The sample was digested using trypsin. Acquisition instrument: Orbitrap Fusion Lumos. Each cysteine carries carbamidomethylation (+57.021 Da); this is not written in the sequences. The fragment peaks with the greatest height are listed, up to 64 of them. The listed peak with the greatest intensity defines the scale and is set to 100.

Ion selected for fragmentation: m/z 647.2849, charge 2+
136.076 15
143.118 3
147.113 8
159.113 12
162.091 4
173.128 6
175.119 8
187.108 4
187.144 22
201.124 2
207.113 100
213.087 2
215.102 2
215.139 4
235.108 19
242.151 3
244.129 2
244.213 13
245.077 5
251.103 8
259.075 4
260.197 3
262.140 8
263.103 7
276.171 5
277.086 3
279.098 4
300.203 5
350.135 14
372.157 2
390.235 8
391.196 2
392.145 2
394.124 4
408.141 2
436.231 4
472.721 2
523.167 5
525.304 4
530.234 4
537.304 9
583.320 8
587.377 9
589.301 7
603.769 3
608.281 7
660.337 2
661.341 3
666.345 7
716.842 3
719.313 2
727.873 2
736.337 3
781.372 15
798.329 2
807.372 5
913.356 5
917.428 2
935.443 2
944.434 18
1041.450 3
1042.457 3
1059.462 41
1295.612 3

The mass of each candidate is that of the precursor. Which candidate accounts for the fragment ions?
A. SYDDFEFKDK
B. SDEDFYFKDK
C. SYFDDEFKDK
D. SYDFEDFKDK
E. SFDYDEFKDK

Pick E, SFDYDEFKDK. Series b and y, matched ions: 7 for A, 5 for B, 9 for C, 8 for D and 13 for E.

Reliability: 99%
Annotated peaks: 136.076 -> immonium Y, 147.113 -> y1+, 207.113 -> a2+, 235.108 -> b2+, 244.129 -> y2-H2O+, 245.077 -> int. DE, 251.103 -> int. DY-CO, 262.140 -> y2+, 263.103 -> int. FD, 276.171 -> int. FK, 279.098 -> int. DY, 350.135 -> b3+, 390.235 -> y3+, 391.196 -> int. FKD, 392.145 -> int. DEF, 394.124 -> int. DYD, 408.141 -> int. YDE, 472.721 -> y7++, 523.167 -> int. DYDE, 530.234 -> y8++, 537.304 -> y4+, 603.769 -> y9++, 666.345 -> y5+, 781.372 -> y6+, 944.434 -> y7+, 1041.450 -> y8-H2O+, 1042.457 -> y8-H2O+ isotope, 1059.462 -> y8+